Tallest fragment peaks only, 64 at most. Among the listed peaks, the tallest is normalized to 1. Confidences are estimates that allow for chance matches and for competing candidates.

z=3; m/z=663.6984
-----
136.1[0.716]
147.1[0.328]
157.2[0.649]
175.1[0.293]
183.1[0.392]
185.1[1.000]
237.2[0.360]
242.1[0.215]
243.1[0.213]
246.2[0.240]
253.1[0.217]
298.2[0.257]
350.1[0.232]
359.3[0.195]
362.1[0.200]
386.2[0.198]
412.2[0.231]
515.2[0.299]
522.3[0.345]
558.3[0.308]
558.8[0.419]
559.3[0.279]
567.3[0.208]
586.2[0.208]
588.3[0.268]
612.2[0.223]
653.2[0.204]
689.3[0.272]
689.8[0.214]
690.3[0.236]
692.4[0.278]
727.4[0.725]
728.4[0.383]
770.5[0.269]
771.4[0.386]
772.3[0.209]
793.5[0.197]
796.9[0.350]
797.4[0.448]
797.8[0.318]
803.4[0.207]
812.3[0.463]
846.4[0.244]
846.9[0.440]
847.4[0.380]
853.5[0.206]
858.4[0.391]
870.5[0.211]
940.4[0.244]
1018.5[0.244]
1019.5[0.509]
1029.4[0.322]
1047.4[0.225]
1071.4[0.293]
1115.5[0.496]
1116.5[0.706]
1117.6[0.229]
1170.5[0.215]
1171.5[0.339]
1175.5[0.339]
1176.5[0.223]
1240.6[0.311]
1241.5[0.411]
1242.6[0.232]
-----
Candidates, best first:
#1 LAIVGGTHGNEFTGIYLVK, probability 99%
PTMs: none | Precursor error: +0.1 ppm | Matched intensity: 29% | Species: Trichodesmium erythraeum | Neutral mass: 1988.073 Da | Order taken from the database: L1-A2, G5-T7, G9-E11, G14-I15
Fragment matches:
-----
136.1[0.716] <Y immonium>
147.1[0.328] <y1>
157.2[0.649] <a2>
175.1[0.293] <none>
183.1[0.392] <none>
185.1[1.000] <b2>
237.2[0.360] <none>
242.1[0.215] <none>
243.1[0.213] <none>
246.2[0.240] <y2>
253.1[0.217] <none>
298.2[0.257] <b3>
350.1[0.232] <none>
359.3[0.195] <y3>
362.1[0.200] <none>
386.2[0.198] <none>
412.2[0.231] <none>
515.2[0.299] <none>
522.3[0.345] <y4>
558.3[0.308] <none>
558.8[0.419] <none>
559.3[0.279] <none>
567.3[0.208] <none>
586.2[0.208] <none>
588.3[0.268] <none>
612.2[0.223] <b7>
653.2[0.204] <none>
689.3[0.272] <y12^2>
689.8[0.214] <none>
690.3[0.236] <none>
692.4[0.278] <y6>
727.4[0.725] <none>
728.4[0.383] <none>
770.5[0.269] <none>
771.4[0.386] <none>
772.3[0.209] <none>
793.5[0.197] <y7>
796.9[0.350] <none>
797.4[0.448] <y15^2>
797.8[0.318] <none>
803.4[0.207] <none>
812.3[0.463] <none>
846.4[0.244] <none>
846.9[0.440] <y16^2>
847.4[0.380] <none>
853.5[0.206] <none>
858.4[0.391] <none>
870.5[0.211] <none>
940.4[0.244] <y8>
1018.5[0.244] <none>
1019.5[0.509] <none>
1029.4[0.322] <none>
1047.4[0.225] <none>
1071.4[0.293] <none>
1115.5[0.496] <none>
1116.5[0.706] <none>
1117.6[0.229] <none>
1170.5[0.215] <none>
1171.5[0.339] <none>
1175.5[0.339] <none>
1176.5[0.223] <none>
1240.6[0.311] <y11>
1241.5[0.411] <none>
1242.6[0.232] <none>
-----

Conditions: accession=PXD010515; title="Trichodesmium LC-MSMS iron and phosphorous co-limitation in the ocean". The sample comes from Trichodesmium erythraeum IMS101. Recorded for this sample: strain: IMS101. The digest was prepared with trypsin. Instrument = Orbitrap Fusion. The fragment scans are low resolution (about ±0.5 m/z).